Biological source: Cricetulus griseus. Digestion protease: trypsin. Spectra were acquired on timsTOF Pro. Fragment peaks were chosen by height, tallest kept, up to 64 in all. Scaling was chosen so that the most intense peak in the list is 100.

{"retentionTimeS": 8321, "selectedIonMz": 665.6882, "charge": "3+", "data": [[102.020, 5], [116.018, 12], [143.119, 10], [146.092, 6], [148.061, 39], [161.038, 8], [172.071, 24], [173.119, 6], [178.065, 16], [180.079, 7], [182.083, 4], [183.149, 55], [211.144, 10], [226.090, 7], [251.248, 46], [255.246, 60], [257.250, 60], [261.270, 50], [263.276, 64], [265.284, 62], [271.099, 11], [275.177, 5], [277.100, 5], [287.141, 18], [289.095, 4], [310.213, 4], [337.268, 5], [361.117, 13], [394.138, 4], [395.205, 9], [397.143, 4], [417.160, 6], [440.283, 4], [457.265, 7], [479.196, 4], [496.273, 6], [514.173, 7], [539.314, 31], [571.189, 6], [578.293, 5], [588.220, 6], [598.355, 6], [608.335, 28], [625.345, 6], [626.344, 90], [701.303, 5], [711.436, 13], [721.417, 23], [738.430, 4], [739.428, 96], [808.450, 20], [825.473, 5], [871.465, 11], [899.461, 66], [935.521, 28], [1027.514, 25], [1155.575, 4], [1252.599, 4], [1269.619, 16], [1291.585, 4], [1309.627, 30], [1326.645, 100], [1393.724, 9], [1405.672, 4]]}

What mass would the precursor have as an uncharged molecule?
The expression (m/z − 1.00728) × 3 evaluates to 1994.043 Da.

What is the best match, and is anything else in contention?
[TMTpro]-YASIC[Carbamidomethyl]QQNGIVPIVE (85%) or [TMTpro]-YASIC[Carbamidomethyl]QQNGLVPIVE (15%)

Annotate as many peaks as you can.
148.061 y1
172.071 int(NG)
183.149 int(PI-CO)
211.144 int(PI)
289.095 int(C[Carbamidomethyl]Q)
310.213 int(IVP)
440.283 a1
457.265 y4
539.314 b2
598.355 a3
608.335 b3-H2O
626.344 b3
711.436 a4
721.417 b4-H2O
739.428 b4
871.465 a5
899.461 b5
1027.514 b6
1155.575 b7
1252.599 b8-NH3
1269.619 b8
1309.627 b9-NH3
1326.645 b9

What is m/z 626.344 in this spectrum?
The peak at m/z 626.344 belongs to b3, i.e. the first 3 residues (YAS), charge 1+.

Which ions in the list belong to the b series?
b2, b3, b4, b5, b6, b7, b8 and b9.

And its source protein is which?
Fructose-bisphosphate aldolase (Aldoa, A0A061IB69), residues 228 to 242; number of other genes with the same peptide: 2.

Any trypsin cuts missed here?
Missed sites: 0.